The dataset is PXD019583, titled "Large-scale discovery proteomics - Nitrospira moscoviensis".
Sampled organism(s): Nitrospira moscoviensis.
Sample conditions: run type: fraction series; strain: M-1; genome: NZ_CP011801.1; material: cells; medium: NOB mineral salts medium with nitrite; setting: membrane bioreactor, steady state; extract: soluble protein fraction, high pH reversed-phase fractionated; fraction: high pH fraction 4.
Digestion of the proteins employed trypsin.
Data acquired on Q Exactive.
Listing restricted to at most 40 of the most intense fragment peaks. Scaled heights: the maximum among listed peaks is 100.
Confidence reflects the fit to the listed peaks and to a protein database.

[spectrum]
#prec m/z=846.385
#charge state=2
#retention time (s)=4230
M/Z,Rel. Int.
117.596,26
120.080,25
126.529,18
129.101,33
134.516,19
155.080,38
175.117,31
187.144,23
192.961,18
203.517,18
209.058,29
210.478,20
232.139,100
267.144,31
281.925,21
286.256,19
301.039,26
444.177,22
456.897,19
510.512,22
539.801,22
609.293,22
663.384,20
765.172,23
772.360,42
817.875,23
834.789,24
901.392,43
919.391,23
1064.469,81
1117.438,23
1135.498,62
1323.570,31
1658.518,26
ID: ITGPGMAYEYVYDGR
Assignment confidence: 0.99
Chemical formula: C76H110N18O24S; Calculated monoisotopic mass: 1690.7661 Da; Taxon: Nitrospira moscoviensis; Neutral mass: 1690.755 Da; Order not fixed by the main ion series: I1-P4, G5-M6, V11-D13
Peak labels: 155.080: int. GP; 175.117: y1; 187.144: a2; 232.139: y2; 609.293: y5; 772.360: y6; 901.392: y7; 1064.469: y8; 1135.498: y9; 1323.570: y11